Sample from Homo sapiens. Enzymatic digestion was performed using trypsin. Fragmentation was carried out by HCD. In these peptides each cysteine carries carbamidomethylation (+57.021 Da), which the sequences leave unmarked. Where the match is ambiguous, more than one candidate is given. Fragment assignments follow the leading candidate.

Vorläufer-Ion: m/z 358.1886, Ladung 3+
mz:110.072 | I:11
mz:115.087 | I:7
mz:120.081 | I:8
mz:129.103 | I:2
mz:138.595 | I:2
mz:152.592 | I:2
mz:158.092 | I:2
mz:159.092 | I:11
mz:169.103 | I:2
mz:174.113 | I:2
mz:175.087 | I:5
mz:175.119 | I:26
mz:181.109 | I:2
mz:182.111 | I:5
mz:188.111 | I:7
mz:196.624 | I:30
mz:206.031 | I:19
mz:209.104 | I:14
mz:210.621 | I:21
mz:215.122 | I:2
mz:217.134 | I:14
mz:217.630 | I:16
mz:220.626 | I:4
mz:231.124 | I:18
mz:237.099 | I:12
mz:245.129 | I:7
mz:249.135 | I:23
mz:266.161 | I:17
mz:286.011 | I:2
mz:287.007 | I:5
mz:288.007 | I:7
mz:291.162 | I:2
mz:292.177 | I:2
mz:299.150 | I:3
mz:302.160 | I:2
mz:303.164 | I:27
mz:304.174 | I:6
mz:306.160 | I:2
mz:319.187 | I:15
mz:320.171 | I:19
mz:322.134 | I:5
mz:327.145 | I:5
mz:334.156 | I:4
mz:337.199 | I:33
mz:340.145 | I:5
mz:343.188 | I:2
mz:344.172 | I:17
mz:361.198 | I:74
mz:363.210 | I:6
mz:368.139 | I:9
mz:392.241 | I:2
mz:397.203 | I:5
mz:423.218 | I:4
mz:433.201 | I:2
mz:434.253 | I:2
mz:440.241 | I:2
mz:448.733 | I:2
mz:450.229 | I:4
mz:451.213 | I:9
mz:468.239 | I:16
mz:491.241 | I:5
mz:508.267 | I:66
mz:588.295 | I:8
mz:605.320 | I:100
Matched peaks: {"H immonium": 110.072, "F immonium": 120.081, "y1-NH3": 158.092, "W immonium": 159.092, "b3++": 169.103, "y1": 175.119, "int(HA-CO)": 181.109, "int(HA)": 209.104, "int(PF-CO)": 217.134, "int(PF)": 245.129, "b2-NH3": 249.135, "b2": 266.161, "y4++": 303.164, "int(FW-CO)": 306.160, "b3-H2O": 319.187, "b3-NH3": 320.171, "int(FW)": 334.156, "b3": 337.199, "int(HAM)": 340.145, "y2-H2O": 343.188, "y2-NH3": 344.172, "y2": 361.198, "a4": 440.241, "b4-H2O": 450.229, "b4-NH3": 451.213, "b4": 468.239, "y3-NH3": 491.241, "y3": 508.267, "y4-NH3": 588.295, "y4": 605.320}
Possible sequences:
1. KHAMPFWR - very high, 99%
PTMs: none | Calculated mass: 1071.5436 Da | Precursor error: +0.3 ppm | Explained intensity: 71% | Precursor neutral mass: 1071.544 Da | Order not fixed by the main ion series: K1-H2